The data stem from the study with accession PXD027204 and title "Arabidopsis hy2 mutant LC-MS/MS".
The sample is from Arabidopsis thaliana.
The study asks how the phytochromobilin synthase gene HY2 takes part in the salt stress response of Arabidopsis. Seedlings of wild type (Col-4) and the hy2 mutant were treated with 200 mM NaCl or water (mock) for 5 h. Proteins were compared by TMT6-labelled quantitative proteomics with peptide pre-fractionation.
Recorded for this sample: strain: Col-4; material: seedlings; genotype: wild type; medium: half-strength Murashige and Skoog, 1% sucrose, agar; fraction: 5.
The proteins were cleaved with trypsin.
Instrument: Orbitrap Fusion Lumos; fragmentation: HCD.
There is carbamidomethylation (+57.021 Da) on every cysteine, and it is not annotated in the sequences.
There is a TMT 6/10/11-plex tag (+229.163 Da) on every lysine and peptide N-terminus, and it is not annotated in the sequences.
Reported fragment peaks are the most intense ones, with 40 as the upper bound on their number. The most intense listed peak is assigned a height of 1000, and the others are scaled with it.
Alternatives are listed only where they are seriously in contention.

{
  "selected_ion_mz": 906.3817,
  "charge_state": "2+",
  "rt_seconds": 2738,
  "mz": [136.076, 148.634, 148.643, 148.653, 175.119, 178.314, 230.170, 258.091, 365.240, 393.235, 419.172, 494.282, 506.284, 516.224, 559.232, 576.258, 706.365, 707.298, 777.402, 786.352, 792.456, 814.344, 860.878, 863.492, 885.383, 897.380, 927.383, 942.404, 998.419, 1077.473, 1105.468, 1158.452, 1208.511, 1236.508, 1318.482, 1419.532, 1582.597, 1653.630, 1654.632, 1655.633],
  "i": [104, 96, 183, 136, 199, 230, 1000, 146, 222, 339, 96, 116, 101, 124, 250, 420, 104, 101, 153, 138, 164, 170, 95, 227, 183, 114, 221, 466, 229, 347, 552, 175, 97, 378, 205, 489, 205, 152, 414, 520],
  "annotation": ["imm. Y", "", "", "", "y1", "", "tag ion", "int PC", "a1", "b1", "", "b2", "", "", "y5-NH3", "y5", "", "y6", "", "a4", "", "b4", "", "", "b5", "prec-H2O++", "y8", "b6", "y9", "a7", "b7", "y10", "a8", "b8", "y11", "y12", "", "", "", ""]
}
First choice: YTCCAGYMPCSGR (0.99)
Modified residues: only the fixed ones
Elemental formula: C71[13C]4H115N20[15N]O23S4
Error: +1.5 ppm
Matched intensity: 69%
Bonds covered: 9 of 12
Neutral mass: 1810.749 Da
Order not fixed by the main ion series: P9-G12